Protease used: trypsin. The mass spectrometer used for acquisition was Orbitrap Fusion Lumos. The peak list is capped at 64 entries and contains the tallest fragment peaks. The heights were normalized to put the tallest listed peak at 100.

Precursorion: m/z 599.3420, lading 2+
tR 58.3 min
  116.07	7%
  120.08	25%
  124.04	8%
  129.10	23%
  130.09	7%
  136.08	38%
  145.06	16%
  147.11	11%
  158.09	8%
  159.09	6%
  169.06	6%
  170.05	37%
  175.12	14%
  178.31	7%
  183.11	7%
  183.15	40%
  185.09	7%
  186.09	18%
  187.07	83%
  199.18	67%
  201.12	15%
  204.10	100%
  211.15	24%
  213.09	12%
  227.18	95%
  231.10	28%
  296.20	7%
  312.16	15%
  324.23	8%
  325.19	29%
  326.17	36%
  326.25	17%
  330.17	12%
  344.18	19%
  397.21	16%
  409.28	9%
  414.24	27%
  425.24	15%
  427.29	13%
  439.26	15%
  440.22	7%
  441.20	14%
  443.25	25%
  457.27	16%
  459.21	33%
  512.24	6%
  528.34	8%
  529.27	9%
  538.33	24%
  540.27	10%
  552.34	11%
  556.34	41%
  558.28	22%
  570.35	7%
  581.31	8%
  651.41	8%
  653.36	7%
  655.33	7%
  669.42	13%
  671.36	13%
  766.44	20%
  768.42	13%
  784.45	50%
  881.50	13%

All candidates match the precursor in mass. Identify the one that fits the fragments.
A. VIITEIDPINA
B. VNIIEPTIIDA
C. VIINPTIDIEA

Choice A (VIITEIDPINA).

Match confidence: 99%
Identified fragments: y2-H2O (186.09); y2-NH3 (187.07); y2 (204.10); int PIN (325.19); int IDP (326.17); b3 (326.25); int ITE (344.18); y4-NH3 (397.21); b4-H2O (409.28); y4 (414.24); b4 (427.29); int IDPI (439.26); int DPIN (440.22); int IITE (457.27); int TEID (459.21); y5-NH3 (512.24); a5 (528.34); y5 (529.27); b5-H2O (538.33); b5 (556.34); b6-H2O (651.41); b6 (669.42); b7-H2O (766.44); b7 (784.45); b8 (881.50)